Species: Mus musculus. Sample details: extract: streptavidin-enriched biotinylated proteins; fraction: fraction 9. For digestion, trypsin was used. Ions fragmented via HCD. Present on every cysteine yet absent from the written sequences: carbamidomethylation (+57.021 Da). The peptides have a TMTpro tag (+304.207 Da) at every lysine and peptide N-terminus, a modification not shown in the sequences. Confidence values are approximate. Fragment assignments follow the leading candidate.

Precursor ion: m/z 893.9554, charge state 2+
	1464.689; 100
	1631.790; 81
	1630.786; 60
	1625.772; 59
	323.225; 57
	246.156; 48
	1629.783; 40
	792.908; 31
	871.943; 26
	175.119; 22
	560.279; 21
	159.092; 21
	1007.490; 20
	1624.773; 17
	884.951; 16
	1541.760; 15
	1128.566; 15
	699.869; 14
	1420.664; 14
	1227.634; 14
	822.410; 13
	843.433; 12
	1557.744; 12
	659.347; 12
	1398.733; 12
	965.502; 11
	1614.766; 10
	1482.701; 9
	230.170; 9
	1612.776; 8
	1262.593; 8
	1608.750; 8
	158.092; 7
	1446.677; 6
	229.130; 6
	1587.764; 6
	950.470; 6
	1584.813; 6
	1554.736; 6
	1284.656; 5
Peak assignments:
y1: 175.12
y2: 246.16
y6: 560.28
y7: 659.35
y8: 822.41
y9: 950.47
y10: 1007.49
b6: 965.50
b7: 1128.57
b8: 1227.63
b9: 1284.66
b12: 1541.76
y1-NH3: 158.09
y2-NH3: 229.13
y12-H2O: 1262.59
p-H2O(2+): 884.95
immonium W: 159.09
Possible identities:
#1 TTWSGQYVGGAEAR: 99%
Modifications: only the fixed ones
Molecular formula: C72[13C]7H120N20[15N]2O25
Precursor mass error: -0.5 ppm
Share of listed intensity explained: 30%
Bonds covered: 8 of 13
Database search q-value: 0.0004
Protein: Streptavidin (P22629)
Location: 114-127
Organism: Streptomyces avidinii
Residues whose order the peaks leave open: T1-S4, G10-E12